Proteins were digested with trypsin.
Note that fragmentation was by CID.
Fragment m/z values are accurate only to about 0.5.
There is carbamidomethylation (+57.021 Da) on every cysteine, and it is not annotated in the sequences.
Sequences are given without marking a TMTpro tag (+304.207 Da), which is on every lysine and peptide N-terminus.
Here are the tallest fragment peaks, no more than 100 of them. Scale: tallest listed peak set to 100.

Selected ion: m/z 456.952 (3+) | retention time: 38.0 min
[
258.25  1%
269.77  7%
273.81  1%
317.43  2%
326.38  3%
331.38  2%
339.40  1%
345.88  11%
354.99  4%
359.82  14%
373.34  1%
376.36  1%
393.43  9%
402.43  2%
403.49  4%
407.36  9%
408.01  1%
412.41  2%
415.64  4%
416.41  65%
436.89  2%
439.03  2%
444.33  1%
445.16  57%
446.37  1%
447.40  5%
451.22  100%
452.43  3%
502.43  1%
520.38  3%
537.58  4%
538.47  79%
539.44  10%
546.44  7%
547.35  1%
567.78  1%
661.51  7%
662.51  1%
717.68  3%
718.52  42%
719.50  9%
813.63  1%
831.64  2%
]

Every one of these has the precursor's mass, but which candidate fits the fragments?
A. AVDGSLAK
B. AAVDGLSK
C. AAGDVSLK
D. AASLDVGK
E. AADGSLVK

Chosen: B (AAVDGLSK).

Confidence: 99%
Fragment annotation: 538.47 y2, 269.77 y2++, 326.38 y3++, 354.99 y4++, 412.41 y5++, 447.40 b2, 546.44 b3, 661.51 b4, 718.52 b5, 359.82 b5++, 831.64 b6, 416.41 b6++, 520.38 y2-H2O, 345.88 y4-H2O++, 403.49 y5-H2O++, 407.36 b6-H2O++, 451.22 parent-H2O+++, 539.44 y2 M+1, 547.35 b3 M+1, 662.51 b4 M+1, 719.50 b5 M+1